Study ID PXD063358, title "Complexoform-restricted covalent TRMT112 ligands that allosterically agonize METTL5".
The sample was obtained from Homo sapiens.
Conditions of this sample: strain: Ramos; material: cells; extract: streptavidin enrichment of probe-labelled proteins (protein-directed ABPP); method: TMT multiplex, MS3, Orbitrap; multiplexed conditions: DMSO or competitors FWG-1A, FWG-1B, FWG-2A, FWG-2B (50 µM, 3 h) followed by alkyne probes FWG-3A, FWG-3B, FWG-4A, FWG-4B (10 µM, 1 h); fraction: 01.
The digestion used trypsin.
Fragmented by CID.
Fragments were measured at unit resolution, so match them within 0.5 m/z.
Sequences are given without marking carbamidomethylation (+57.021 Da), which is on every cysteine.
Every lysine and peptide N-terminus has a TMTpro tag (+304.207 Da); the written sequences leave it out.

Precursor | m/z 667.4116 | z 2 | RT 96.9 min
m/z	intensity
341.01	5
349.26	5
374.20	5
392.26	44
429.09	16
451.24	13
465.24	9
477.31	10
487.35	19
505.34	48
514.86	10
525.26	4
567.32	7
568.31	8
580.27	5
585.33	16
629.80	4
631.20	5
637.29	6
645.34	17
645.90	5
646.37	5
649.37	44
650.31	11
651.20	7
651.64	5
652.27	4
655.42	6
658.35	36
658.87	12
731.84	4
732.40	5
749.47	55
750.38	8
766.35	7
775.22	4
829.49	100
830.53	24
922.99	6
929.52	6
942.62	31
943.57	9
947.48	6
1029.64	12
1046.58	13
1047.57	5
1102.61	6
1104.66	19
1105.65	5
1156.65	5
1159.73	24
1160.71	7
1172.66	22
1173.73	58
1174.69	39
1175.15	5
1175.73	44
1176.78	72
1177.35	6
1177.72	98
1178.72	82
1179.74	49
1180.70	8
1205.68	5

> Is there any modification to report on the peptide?
None to report.

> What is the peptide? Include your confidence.
SLPFPTVLR
Match probability: 99%

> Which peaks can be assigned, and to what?
| m/z | ion |
|---|---|
| 829.49 | y7 |
| 749.47 | b4 |
| 505.34 | b2 |
| 392.26 | b1 |
| 658.35 | prec-H2O(2+) |
| 942.62 | y8 |
| 830.53 | y7 13C |
| 1159.73 | b8 |
| 487.35 | b2-H2O |
| 585.33 | y5 |
| 1046.58 | b7 |
| 1029.64 | b7-NH3 |
| 477.31 | a2 |
| 943.57 | y8 13C |
| 568.31 | y5-NH3 |
| 750.38 | b4 13C |
| 567.32 | y5-H2O |
| 1160.71 | b8 13C |
| 929.52 | b6-H2O |
| 947.48 | b6 |
| 732.40 | y6 |
| 1047.57 | b7 13C |

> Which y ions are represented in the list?
y5, y6, y7 and y8.